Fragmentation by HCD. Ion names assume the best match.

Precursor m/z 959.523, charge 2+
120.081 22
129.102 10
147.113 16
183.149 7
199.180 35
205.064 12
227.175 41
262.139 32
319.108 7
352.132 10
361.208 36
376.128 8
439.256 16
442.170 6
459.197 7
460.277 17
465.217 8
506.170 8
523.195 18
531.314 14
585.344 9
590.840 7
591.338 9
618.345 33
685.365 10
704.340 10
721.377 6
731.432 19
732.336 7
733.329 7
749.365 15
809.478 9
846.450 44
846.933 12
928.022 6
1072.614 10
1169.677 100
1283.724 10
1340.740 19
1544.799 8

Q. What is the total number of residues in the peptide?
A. It contains 18 residues.

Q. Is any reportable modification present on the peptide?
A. Yes. Mods: oxidation on M5.

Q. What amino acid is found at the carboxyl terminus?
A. K, lysine.

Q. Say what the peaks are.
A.
mz,ion
147.113,y1
262.139,y2
361.208,y3
460.277,y4
531.314,y5
618.345,y6
731.432,y7
846.450,y8
1072.614,y10
1169.677,y11
585.344,y11++
1283.724,y12
1340.740,y13
1544.799,y15
227.175,b2
749.365,b7
129.102,y1-H2O
685.365,b7-CH4SO
732.336,b7-NH3
199.180,a2
205.064,int(GM(ox))
319.108,int(M(ox)GN)
352.132,int(FGM(ox))
376.128,int(GM(ox)GN)
439.256,int(PLLD)
465.217,int(LFGM(ox))
120.081,imm F

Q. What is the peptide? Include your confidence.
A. ILFGM(ox)GNPLLDISAVVDK (confidence 99%)

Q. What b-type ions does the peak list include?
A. b2 and b7.

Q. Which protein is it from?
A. Adenosine kinase (ADK, P55263), residues 25 to 42.

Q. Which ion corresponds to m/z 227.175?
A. Ion b2 is the peak at m/z 227.175: the first 2 residues (IL), charge 1+.